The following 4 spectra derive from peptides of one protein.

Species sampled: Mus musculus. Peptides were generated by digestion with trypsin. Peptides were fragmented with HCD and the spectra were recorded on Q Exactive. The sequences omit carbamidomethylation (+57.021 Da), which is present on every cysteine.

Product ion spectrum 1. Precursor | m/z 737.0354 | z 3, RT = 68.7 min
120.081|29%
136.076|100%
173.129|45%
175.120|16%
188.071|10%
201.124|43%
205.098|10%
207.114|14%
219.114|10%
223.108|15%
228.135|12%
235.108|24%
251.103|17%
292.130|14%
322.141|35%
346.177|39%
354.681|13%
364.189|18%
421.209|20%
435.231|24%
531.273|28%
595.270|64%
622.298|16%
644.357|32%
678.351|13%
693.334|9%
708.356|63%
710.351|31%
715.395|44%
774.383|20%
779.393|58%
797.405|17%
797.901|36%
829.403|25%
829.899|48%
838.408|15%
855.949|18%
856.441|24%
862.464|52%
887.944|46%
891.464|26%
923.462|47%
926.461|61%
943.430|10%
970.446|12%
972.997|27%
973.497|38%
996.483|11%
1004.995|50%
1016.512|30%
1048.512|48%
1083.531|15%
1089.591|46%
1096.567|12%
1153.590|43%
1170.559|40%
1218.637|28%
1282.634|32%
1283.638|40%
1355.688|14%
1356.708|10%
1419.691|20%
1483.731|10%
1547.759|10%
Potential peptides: {"ISYAVQGAHEGGIFALCM[Oxidation]LR": "99%"}
Annotated peaks: 120.081 -> immonium F | 136.076 -> immonium Y | 173.129 -> a2 | 175.120 -> y1 | 201.124 -> b2 | 207.114 -> internal YA-28 | 219.114 -> internal FA | 223.108 -> internal SY-28 | 228.135 -> internal VQ | 235.108 -> internal YA | 251.103 -> internal SY | 322.141 -> internal SYA | 346.177 -> b3-18 | 354.681 -> y5^2+ | 364.189 -> b3 | 421.209 -> internal SYAV | 531.273 -> y4-64 | 595.270 -> y4 | 644.357 -> y5-64 | 678.351 -> y12-64^2+ | 708.356 -> y5 | 710.351 -> y12^2+ | 715.395 -> y6-64 | 774.383 -> y14^2+ | 779.393 -> y6 | 829.403 -> y15-18^2+ | 829.899 -> y15-17^2+ | 838.408 -> y15^2+ | 862.464 -> y7-64 | 887.944 -> b17^2+ | 891.464 -> y17-64^2+ | 923.462 -> y17^2+ | 926.461 -> y7 | 972.997 -> y18-64^2+ | 973.497 -> y18-64^2+ isotope | 996.483 -> y18-17^2+ | 1004.995 -> y18^2+ | 1016.512 -> y19-64^2+ | 1048.512 -> y19^2+ | 1089.591 -> y10-64 | 1096.567 -> y9 | 1153.590 -> y10 | 1170.559 -> b12 | 1218.637 -> y11-64 | 1282.634 -> y11 | 1283.638 -> b13 | 1355.688 -> y12-64 | 1419.691 -> y12 | 1483.731 -> b15-18 | 1547.759 -> y14

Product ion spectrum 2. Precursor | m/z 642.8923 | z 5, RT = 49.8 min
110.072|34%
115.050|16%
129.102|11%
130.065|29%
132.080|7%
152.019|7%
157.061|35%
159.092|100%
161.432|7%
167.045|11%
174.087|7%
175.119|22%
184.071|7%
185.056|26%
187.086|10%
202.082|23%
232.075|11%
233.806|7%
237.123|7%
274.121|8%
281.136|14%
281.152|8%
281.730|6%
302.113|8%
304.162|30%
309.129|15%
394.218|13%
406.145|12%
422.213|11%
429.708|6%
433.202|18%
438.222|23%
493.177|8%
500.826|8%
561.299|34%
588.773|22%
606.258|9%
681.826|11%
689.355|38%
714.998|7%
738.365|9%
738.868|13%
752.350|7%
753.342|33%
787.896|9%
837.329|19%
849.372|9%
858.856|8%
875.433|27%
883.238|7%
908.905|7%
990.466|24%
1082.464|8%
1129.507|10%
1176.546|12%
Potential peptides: {"SNGGGHLCAVDDSNDHVLSVWDWQKEER": "99%"}
Annotated peaks: 110.072 -> immonium H | 115.050 -> internal GG | 159.092 -> immonium W | 174.087 -> a2 | 175.119 -> y1 | 184.071 -> b2-18 | 185.056 -> b2-17 | 202.082 -> b2 | 232.075 -> internal CA | 274.121 -> internal LC | 281.152 -> y4^2+ | 302.113 -> internal WD | 304.162 -> y2 | 309.129 -> internal GGGH | 429.708 -> y6-17^2+ | 433.202 -> y3 | 438.222 -> y6^2+ | 493.177 -> b6-17 | 561.299 -> y4 | 588.773 -> y8^2+ | 606.258 -> b7-17 | 681.826 -> y10^2+ | 689.355 -> y5 | 714.998 -> y17^3+ | 738.365 -> y11^2+ | 738.868 -> y11^2+ isotope | 753.342 -> y18^3+ | 787.896 -> y12^2+ | 837.329 -> b9-17 | 875.433 -> y6 | 990.466 -> y7 | 1129.507 -> y18^2+ | 1176.546 -> y8

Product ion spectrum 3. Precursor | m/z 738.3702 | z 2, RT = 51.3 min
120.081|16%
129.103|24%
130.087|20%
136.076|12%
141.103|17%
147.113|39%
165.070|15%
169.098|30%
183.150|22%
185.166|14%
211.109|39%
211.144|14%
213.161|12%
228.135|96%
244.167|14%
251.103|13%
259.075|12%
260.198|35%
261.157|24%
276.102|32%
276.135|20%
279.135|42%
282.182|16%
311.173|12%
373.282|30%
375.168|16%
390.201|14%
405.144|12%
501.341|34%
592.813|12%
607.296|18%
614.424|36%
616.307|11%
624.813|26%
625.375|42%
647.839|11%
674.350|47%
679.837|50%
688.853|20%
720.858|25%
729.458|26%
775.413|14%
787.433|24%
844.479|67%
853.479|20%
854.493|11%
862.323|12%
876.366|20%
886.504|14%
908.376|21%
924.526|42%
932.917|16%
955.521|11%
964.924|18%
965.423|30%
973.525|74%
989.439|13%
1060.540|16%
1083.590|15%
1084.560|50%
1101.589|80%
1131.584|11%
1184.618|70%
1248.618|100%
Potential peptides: {"VQM[Oxidation]QEDDIQLLK": "90%"}
Annotated peaks: 129.103 -> y1-18 | 130.087 -> y1-17 | 147.113 -> y1 | 211.109 -> b2-17 | 228.135 -> b2 | 260.198 -> y2 | 276.102 -> internal QM[Oxidation] | 311.173 -> b3-64 | 373.282 -> y3 | 375.168 -> b3 | 405.144 -> internal M[Oxidation]QE | 501.341 -> y4 | 592.813 -> y10-64^2+ | 614.424 -> y5 | 616.307 -> y10-17^2+ | 624.813 -> y10^2+ | 679.837 -> y11-18^2+ | 729.458 -> y6 | 844.479 -> y7 | 862.323 -> b7 | 955.521 -> y8-18 | 973.525 -> y8 | 1084.560 -> y9-17 | 1101.589 -> y9 | 1184.618 -> y10-64 | 1248.618 -> y10

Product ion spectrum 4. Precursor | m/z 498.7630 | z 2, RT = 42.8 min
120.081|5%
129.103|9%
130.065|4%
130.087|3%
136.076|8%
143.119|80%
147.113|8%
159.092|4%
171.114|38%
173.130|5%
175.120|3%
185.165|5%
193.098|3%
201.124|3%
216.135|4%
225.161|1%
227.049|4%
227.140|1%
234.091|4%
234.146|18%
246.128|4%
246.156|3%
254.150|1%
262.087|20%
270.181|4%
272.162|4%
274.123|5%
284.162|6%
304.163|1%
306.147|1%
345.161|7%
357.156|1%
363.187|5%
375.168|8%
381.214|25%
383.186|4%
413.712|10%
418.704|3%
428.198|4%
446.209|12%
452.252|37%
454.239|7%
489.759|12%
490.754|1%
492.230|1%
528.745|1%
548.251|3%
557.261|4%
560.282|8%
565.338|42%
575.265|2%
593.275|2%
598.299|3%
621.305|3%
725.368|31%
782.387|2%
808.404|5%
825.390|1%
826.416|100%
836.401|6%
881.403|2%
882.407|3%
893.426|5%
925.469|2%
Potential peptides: {"AVTCIAFSK": "99%"}
Annotated peaks: 120.081 -> immonium F | 129.103 -> y1-18 | 130.087 -> y1-17 | 143.119 -> a2 | 147.113 -> y1 | 171.114 -> b2 | 173.130 -> internal VT-28 | 201.124 -> internal VT | 216.135 -> y2-18 | 234.091 -> internal TC-28 | 234.146 -> y2 | 246.128 -> internal CI-28 | 254.150 -> b3-18 | 262.087 -> internal TC | 272.162 -> b3 | 274.123 -> internal CI | 306.147 -> internal AFS | 345.161 -> internal CIA | 363.187 -> y6^2+ | 381.214 -> y3 | 413.712 -> y7^2+ | 446.209 -> internal TCIA | 452.252 -> y4 | 454.239 -> y8-18^2+ | 489.759 -> p-18^2+ | 492.230 -> internal CIAF | 565.338 -> y5 | 598.299 -> b6-18 | 725.368 -> y6 | 808.404 -> y7-18 | 826.416 -> y7

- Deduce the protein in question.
  Echinoderm microtubule-associated protein-like 1 (Eml1, Q05BC3).

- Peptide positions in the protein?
  VQMQEDDIQLLK (45-56), AVTCIAFSK (326-334), SNGGGHLCAVDDSNDHVLSVWDWQKEER (335-362), ISYAVQGAHEGGIFALCMLR (450-469).

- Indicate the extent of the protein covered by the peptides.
  69/814 residues (8%).